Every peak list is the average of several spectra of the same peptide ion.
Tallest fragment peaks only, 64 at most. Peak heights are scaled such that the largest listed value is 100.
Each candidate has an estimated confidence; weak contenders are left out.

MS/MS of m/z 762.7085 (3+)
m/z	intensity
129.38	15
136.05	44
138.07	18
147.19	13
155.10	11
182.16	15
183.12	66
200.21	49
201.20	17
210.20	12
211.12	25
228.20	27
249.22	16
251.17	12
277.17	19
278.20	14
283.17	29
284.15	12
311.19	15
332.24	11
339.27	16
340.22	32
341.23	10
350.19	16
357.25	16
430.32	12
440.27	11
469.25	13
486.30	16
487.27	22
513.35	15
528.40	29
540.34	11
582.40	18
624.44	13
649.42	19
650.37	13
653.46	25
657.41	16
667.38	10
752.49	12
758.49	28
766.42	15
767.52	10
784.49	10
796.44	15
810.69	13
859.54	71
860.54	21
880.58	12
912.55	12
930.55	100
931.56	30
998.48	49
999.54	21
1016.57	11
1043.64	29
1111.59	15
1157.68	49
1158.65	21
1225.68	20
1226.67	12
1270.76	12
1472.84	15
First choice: QVEFYFSDINLATTEHLMK
Match probability: 0.99
Mods: none; Explained intensity: 65%; Cleavages seen: 14 of 18
Interpreted peaks:
  136.05 immonium Y
  147.19 y1
  200.21 a2
  210.20 b2-H2O
  211.12 b2-NH3
  228.20 b2
  278.20 y2
  339.27 b3-H2O
  340.22 b3-NH3
  357.25 b3
  430.32 y7++
  486.30 b4-H2O
  487.27 b4-NH3
  513.35 y9-H2O++
  528.40 y4
  649.42 b5-H2O
  657.41 y5
  667.38 b5
  758.49 y6
  796.44 b6-H2O
  810.69 y14++
  859.54 y7
  860.54 y7 isotope
  912.55 y8-H2O
  930.55 y8
  931.56 y8 isotope
  998.48 b8-H2O
  999.54 b8-H2O isotope
  1016.57 b8
  1043.64 y9
  1111.59 b9-H2O
  1157.68 y10
  1158.65 y10 isotope
  1270.76 y11
  1472.84 y13

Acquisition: Taxonomy: Zea mays. Fragmentation by HCD. Expect fragment mass errors of up to 0.5 m/z.